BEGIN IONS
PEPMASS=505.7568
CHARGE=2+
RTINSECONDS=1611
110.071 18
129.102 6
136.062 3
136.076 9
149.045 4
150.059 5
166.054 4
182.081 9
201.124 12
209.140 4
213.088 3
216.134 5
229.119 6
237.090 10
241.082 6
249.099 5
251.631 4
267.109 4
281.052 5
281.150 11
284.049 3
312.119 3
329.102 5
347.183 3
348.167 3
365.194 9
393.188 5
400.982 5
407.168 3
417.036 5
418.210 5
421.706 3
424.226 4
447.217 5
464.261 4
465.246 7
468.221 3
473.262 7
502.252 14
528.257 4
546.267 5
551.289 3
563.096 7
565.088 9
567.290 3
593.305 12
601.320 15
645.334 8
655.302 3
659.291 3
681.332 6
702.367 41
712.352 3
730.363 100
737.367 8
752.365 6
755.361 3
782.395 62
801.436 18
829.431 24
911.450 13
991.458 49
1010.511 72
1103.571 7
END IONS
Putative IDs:
#1 VEHVQHVY (0.99)
Modifications: none
Theoretical neutral mass: 1009.4981 Da
Error: +0.9 ppm
Cleavages seen: 6 of 7
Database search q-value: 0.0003
Protein match: E3 ubiquitin-protein ligase MYLIP (MYLIP, Q8WY64)
Residues: 425-432
Precursor neutral mass: 1009.499 Da
Residues whose order the peaks leave open: V1-E2
Interpreted peaks: imm(H) = 110.071, imm(Y) = 136.076, y1+ = 182.081, a2+ = 201.124, b2+ = 229.119, internal EH-H2O = 249.099, internal EH = 267.109, y2+ = 281.150, b3-H2O+ = 348.167, internal HVQ = 365.194, y3+ = 418.210, y7-H2O++ = 447.217, internal VQHV = 464.261, b4+ = 465.246, internal HVQH = 502.252, y4-H2O+ = 528.257, y4+ = 546.267, b5+ = 593.305, y5+ = 645.334, a6+ = 702.367, b6-H2O+ = 712.352, b6+ = 730.363, y6+ = 782.395, a7+ = 801.436, b7+ = 829.431, p+ = 1010.511

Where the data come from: Organism: Homo sapiens. Sample details: material: primary tumor tissue (large intestine); clinical group: colorectal adenocarcinoma; extract: HLA class I peptides (W6/32 immunoprecipitation). There was no protease digestion in this experiment. Data acquired on Orbitrap Ascend.